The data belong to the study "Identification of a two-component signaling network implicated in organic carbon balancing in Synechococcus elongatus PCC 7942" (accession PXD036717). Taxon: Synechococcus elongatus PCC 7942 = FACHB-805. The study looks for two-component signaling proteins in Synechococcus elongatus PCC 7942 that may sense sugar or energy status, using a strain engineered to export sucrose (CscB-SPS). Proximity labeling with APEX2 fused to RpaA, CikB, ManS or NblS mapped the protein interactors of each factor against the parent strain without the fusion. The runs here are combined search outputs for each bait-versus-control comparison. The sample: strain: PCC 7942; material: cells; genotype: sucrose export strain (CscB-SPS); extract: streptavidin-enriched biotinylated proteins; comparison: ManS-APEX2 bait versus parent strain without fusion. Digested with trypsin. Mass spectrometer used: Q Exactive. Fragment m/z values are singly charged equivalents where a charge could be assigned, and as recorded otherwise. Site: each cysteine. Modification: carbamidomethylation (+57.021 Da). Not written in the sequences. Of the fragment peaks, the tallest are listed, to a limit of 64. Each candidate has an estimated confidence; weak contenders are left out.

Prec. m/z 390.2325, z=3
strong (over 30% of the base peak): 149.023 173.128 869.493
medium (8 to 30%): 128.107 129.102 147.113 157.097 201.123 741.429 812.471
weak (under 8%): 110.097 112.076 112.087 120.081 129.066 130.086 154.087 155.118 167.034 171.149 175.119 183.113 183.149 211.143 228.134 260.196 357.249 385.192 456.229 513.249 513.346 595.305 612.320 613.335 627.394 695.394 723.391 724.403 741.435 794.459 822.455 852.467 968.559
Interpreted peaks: 112.087 [imm R-17], 129.066 [internal GA], 129.102 [y1-18], 130.086 [y1-17], 147.113 [y1], 157.097 [internal VG], 173.128 [a2], 183.113 [b2-18], 183.149 [internal PL-28], 201.123 [b2], 211.143 [internal PL], 228.134 [internal VGA], 260.196 [y2], 357.249 [y3], 385.192 [internal NNR], 456.229 [internal ANNR], 513.346 [y4], 627.394 [y5], 724.403 [y6-17], 741.435 [y6], 812.471 [y7], 852.467 [y8-17], 869.493 [y8], 968.559 [y9]
Peptide: TVVGANNRPLK
Reliability: secure
Modifications: none | Molecular formula: C50H89N17O15 | Precursor mass error: +2.8 ppm | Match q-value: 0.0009 | Neutral mass: 1167.676 Da | Residues whose order the peaks leave open: T1-V2